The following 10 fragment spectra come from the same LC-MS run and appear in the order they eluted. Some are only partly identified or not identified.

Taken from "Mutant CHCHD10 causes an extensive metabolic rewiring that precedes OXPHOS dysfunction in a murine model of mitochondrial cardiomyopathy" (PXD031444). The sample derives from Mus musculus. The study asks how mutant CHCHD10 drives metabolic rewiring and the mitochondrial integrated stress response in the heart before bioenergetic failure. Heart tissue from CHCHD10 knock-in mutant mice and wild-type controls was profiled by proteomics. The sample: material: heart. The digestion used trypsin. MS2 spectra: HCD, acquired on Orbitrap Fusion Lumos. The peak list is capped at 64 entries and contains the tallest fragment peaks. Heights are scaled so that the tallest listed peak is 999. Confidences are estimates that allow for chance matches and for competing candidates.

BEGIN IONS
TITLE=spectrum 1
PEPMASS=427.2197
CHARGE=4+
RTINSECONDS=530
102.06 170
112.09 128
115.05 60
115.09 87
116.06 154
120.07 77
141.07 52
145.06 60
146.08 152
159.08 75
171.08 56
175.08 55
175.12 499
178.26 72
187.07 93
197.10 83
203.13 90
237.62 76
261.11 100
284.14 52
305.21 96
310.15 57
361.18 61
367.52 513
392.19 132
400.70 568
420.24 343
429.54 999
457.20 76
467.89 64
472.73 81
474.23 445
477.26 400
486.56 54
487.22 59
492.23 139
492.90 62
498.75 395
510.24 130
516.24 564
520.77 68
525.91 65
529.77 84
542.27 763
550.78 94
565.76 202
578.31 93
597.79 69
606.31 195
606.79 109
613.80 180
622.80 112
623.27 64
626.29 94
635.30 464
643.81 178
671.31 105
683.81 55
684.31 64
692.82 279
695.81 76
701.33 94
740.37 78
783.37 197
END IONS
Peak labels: 175.12 is y1; 361.18 is y3; 474.23 is y4; 237.62 is y4(2+); 400.70 is y7(2+); 550.78 is y10(2+); 367.52 is y10(3+); 643.81 is y12(2+); 429.54 is y12(3+); 420.24 is b1; 477.26 is b2; 606.31 is b3; 457.20 is y4-17; 783.37 is y7-17; 392.19 is y7-17(2+); 498.75 is y9-17(2+); 542.27 is y10-17(2+); 606.79 is y11-17(2+); 635.30 is y12-17(2+); 578.31 is a3; 145.06 is internal SG; 159.08 is internal GE-28; 171.08 is internal P(+15.99)G; 187.07 is internal GE; 626.29 is internal P(+15.99)GRP(+15.99)GE; 102.06 is imm(E); 112.09 is imm(R-17); 305.21 is intact tag
First choice: (+304.21)-DGESGRP(+15.99)GRP(+15.99)GER
Certainty: 0.70
Other candidates: n/a

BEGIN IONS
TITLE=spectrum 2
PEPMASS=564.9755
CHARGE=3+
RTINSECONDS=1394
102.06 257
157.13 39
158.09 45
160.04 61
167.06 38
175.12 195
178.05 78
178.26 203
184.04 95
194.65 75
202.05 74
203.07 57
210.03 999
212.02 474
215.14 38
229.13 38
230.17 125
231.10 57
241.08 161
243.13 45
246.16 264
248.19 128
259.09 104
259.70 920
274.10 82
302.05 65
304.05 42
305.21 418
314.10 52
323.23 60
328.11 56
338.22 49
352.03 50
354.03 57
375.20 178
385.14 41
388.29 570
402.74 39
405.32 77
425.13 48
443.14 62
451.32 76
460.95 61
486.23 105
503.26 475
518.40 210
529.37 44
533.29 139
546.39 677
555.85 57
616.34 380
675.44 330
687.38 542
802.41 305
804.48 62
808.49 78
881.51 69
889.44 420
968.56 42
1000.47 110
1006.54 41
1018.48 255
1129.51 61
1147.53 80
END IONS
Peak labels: 175.12 is y1; 246.16 is y2; 375.20 is y3; 503.26 is y4; 616.34 is y5; 687.38 is y6; 802.41 is y7; 889.44 is y8; 1018.48 is y9; 1147.53 is y10; 546.39 is b2; 675.44 is b3; 338.22 is b3(2+); 804.48 is b4; 402.74 is b4(2+); 1006.54 is b6; 158.09 is y1-17; 229.13 is y2-17; 486.23 is y4-17; 1000.47 is y9-18; 1129.51 is y10-18; 529.37 is b2-17; 405.32 is a1; 518.40 is a2; 203.07 is internal SD; 215.14 is internal LE-28; 231.10 is internal EE-28; 241.08 is internal EE-18; 243.13 is internal LE; 259.09 is internal EE; 274.10 is internal SDA; 102.06 is imm(E); 305.21 is intact tag
First choice: K(+304.21)LEESDALQEAR
Certainty: 0.85
Other candidates: (+304.21)-KLEESDALQEAR (prob. 0.10)
The fragments leave the site open.
Mods: a TMTpro tag on K1
Error: +1.9 ppm
Share of listed intensity explained: 56%
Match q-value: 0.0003

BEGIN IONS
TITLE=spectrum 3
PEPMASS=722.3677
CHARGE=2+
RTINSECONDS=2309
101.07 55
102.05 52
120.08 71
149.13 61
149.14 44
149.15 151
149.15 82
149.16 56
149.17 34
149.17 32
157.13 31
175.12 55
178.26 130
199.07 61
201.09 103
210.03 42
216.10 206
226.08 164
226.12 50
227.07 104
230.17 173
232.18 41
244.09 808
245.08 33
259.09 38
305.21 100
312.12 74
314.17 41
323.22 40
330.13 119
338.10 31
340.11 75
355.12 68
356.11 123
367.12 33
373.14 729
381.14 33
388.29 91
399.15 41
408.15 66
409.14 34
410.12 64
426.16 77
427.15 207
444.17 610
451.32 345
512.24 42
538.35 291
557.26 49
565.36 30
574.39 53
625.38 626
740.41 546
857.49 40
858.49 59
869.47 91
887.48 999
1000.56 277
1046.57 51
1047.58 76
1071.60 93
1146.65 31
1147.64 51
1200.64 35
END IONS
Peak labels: 451.32 is y1; 538.35 is y2; 625.38 is y3; 740.41 is y4; 887.48 is y5; 1000.56 is y6; 1071.60 is y7; 1200.64 is y8; 244.09 is b2; 373.14 is b3; 444.17 is b4; 557.26 is b5; 869.47 is y5-18; 226.08 is b2-18; 227.07 is b2-17; 355.12 is b3-18; 356.11 is b3-17; 426.16 is b4-18; 427.15 is b4-17; 216.10 is a2; 201.09 is internal EA; 259.09 is internal EE; 312.12 is internal EEA-18; 314.17 is internal EAI; 330.13 is internal EEA; 102.05 is imm(E); 120.08 is imm(F); 305.21 is intact tag
First choice: NEEAIFDSSK(+304.21)
Certainty: 0.99
Other candidates: n/a
Mods: a TMTpro tag on K10
Error: -0.4 ppm
Share of listed intensity explained: 77%
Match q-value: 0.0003

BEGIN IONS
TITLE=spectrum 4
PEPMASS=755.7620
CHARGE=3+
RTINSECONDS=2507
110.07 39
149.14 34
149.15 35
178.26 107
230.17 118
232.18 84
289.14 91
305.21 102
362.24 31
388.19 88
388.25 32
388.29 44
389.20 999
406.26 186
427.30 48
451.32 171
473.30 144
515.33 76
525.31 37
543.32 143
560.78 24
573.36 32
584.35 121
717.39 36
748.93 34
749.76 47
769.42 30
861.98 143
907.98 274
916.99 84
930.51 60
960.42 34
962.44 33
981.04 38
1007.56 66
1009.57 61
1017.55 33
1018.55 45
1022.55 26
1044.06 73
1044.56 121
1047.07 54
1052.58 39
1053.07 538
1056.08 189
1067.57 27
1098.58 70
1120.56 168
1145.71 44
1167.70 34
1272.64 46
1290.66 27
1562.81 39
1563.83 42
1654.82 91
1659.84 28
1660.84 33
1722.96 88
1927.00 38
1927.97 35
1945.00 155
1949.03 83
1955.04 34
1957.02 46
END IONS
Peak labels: 451.32 is y1; 1145.71 is y4; 573.36 is y4(2+); 748.93 is y7(2+); 1722.96 is y9; 861.98 is y9(2+); 930.51 is y10(2+); 406.26 is b1; 543.32 is b2; 769.42 is b4; 1120.56 is b7; 560.78 is b7(2+); 907.98 is b10(2+); 525.31 is b2-18; 515.33 is a2; 749.76 is parent-18(3+); 717.39 is internal D(+21.98)K(+304.21)F; 110.07 is imm(H); 305.21 is intact tag
First choice: (+304.21)-THPETLDK(+304.21)FDK(+304.21), carrying a sodium ion in place of a proton (+21.982 Da) at an undetermined site
Certainty: 0.90
Other candidates: n/a

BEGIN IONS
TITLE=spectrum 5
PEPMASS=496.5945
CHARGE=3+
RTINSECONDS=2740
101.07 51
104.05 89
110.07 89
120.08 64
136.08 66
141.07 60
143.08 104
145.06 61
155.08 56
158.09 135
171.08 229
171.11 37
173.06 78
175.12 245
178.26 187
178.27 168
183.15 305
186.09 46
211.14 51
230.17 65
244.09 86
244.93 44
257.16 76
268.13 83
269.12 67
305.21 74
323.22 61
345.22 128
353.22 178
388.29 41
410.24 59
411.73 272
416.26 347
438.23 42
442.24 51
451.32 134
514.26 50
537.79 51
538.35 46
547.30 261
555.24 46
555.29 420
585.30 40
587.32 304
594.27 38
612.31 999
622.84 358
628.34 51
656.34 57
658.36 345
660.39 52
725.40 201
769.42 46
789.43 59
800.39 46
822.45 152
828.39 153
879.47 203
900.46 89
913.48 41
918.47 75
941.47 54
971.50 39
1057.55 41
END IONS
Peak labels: 175.12 is y1; 345.22 is y3; 416.26 is y4; 547.30 is y5; 660.39 is y6; 789.43 is y7; 918.47 is y8; 537.79 is y9(2+); 587.32 is y10(2+); 622.84 is y11(2+); 658.36 is y12(2+); 173.06 is b2; 244.09 is b3; 828.39 is b8; 941.47 is b9; 158.09 is y1-17; 257.16 is y2-17; 900.46 is y8-18; 1057.55 is y9-17; 145.06 is a2; 800.39 is a8; 913.48 is a9; 514.26 is internal VREE; 104.05 is imm(M)
First choice: GDAAVREELMAAVR
Certainty: 0.99
Other candidates: n/a
Mods: none
Error: +3.7 ppm
Share of listed intensity explained: 39%
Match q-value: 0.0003

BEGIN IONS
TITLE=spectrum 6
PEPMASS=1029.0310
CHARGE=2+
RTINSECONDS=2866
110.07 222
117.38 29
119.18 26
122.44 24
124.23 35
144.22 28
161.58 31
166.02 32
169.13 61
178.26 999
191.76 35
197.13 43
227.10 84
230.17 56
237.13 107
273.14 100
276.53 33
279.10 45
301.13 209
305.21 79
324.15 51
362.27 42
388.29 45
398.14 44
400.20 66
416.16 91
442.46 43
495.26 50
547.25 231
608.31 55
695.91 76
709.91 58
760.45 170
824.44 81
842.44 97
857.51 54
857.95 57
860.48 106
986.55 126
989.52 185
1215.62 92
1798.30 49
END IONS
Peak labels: 547.25 is y4; 842.44 is y7; 860.48 is b6; 989.52 is b7; 1215.62 is b9; 608.31 is b9(2+); 824.44 is b13(2+); 324.15 is internal PEP; 400.20 is internal VHY; 416.16 is internal HYD; 760.45 is internal PTK(+304.21)E; 857.51 is internal PTK(+304.21)EP; 986.55 is internal PTK(+304.21)EPE; 110.07 is imm(H); 305.21 is intact tag
First choice: GGDPTK(+304.21)EPEPVVHYDI
Certainty: 0.85
Other candidates: n/a
Mods: a TMTpro tag on K6
Error: +1.8 ppm
Share of listed intensity explained: 41%
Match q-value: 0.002

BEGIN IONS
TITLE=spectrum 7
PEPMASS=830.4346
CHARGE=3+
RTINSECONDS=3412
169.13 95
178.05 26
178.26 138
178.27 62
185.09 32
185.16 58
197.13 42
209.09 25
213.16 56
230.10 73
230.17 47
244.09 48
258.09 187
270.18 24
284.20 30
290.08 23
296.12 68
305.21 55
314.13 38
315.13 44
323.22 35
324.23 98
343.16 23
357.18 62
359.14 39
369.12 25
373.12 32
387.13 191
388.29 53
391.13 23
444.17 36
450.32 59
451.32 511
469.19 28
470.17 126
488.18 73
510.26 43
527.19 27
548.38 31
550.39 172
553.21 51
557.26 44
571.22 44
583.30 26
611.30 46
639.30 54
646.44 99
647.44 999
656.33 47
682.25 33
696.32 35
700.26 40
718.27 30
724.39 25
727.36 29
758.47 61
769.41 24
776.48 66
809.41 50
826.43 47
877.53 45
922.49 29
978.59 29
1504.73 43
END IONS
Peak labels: 451.32 is y1; 550.39 is y2; 647.44 is y3; 324.23 is y3(2+); 776.48 is y4; 877.53 is y5; 978.59 is y6; 213.16 is b2; 284.20 is b3; 656.33 is b6; 769.41 is b7; 826.43 is b8; 758.47 is y4-18; 510.26 is b5-17; 639.30 is b6-17; 809.41 is b8-17; 922.49 is b9-17; 185.16 is a2; 169.13 is internal PV-28; 197.13 is internal PV; 230.10 is internal PC(+57.02)-28; 244.09 is internal EN; 258.09 is internal PC(+57.02); 290.08 is internal C(+57.02)E; 315.13 is internal AEN; 357.18 is internal NEI; 369.12 is internal EPC(+57.02)-18; 373.12 is internal C(+57.02)ET-18; 387.13 is internal EPC(+57.02); 391.13 is internal C(+57.02)ET; 444.17 is internal AENE; 488.18 is internal PC(+57.02)ET; 718.27 is internal PC(+57.02)ETTE; 305.21 is intact tag
First choice: VLAENEIGIGEPC(+57.02)ETTEPVK(+304.21)
Certainty: 0.99
Other candidates: n/a
Mods: carbamidomethylation on C13 and a TMTpro tag on K20
Error: +5.1 ppm
Share of listed intensity explained: 71%
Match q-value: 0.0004

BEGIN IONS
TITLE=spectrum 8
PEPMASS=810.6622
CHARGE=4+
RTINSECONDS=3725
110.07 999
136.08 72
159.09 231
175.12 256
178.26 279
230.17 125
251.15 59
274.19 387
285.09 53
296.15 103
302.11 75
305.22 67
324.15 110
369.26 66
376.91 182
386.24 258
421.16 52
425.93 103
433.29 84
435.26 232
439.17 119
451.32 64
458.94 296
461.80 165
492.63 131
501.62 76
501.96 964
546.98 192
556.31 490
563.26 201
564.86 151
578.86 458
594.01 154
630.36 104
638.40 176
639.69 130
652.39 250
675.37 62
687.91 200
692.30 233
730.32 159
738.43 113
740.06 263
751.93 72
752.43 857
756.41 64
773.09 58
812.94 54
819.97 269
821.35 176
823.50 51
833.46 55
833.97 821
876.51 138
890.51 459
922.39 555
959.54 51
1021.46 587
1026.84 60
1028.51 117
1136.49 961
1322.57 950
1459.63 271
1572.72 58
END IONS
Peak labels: 175.12 is y1; 274.19 is y2; 563.26 is y4; 692.30 is y5; 821.35 is y6; 922.39 is y7; 1021.46 is y8; 1136.49 is y9; 1322.57 is y10; 1459.63 is y11; 730.32 is y11(2+); 1572.72 is y12; 369.26 is b1(2+); 433.29 is b2(2+); 461.80 is b3(2+); 578.86 is b5(2+); 386.24 is b5(3+); 652.39 is b6(2+); 435.26 is b6(3+); 687.91 is b7(2+); 458.94 is b7(3+); 752.43 is b8(2+); 501.96 is b8(3+); 833.97 is b9(2+); 556.31 is b9(3+); 890.51 is b10(2+); 594.01 is b10(3+); 639.69 is b11(3+); 740.06 is b13(3+); 773.09 is b14(3+); 251.15 is internal LH; 296.15 is internal HW-28; 302.11 is internal WD; 324.15 is internal HW; 439.17 is internal HWD; 110.07 is imm(H); 136.08 is imm(Y); 159.09 is imm(W); 305.22 is intact tag
First choice: (+304.21)-K(+304.21)QGPHFAEYLHWDVTEEC(+57.02)EVR via the M+1 peak
Certainty: 0.99
Other candidates: n/a
Mods: a TMTpro tag on the N-terminus, a TMTpro tag on K1 and carbamidomethylation on C18
Share of listed intensity explained: 82%
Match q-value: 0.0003

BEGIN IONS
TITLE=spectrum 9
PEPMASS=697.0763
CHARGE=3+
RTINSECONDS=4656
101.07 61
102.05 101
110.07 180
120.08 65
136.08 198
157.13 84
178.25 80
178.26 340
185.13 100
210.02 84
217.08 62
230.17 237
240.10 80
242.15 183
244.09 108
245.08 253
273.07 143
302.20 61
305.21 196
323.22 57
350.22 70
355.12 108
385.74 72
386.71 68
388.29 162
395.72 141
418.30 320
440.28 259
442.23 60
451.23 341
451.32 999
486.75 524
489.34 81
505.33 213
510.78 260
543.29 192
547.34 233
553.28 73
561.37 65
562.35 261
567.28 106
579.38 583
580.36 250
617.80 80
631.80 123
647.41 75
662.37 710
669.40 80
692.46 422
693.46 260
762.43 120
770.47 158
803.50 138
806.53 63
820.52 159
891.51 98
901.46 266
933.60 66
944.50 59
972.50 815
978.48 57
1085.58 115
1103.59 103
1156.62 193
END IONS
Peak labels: 451.32 is y1; 579.38 is y2; 692.46 is y3; 820.52 is y4; 933.60 is y5; 418.30 is b1; 547.34 is b2; 662.37 is b3; 901.46 is b5; 972.50 is b6; 1085.58 is b7; 1156.62 is b8; 561.37 is y2-18; 562.35 is y2-17; 803.50 is y4-17; 944.50 is a6; 157.13 is internal AL-28; 185.13 is internal AL; 217.08 is internal ED-28; 240.10 is internal E(-18.01)Q; 242.15 is internal LQ; 245.08 is internal ED; 355.12 is internal DE(-18.01)Q; 101.07 is imm(Q); 102.05 is imm(E); 305.21 is intact tag
First choice: (+304.21)-IEDE(-18.01)QALALQLQK(+304.21)
Certainty: 0.85
Other candidates: n/a
Mods: a TMTpro tag on the N-terminus, dehydration on E4 and a TMTpro tag on K13
Error: -0.3 ppm
Share of listed intensity explained: 54%
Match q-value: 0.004

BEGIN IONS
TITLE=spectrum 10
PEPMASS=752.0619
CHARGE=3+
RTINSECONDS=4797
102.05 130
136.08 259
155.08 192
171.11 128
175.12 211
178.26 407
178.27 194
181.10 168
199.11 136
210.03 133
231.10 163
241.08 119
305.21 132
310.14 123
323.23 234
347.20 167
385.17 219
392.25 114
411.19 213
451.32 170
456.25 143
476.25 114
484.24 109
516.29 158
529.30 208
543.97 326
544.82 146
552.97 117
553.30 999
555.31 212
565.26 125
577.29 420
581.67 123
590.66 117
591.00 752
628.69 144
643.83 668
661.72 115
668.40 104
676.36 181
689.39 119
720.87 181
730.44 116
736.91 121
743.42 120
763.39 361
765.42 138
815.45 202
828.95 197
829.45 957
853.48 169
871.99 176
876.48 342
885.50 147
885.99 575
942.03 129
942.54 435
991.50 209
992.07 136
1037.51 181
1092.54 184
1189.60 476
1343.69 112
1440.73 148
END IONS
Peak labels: no ion series assigned
First choice: no confident match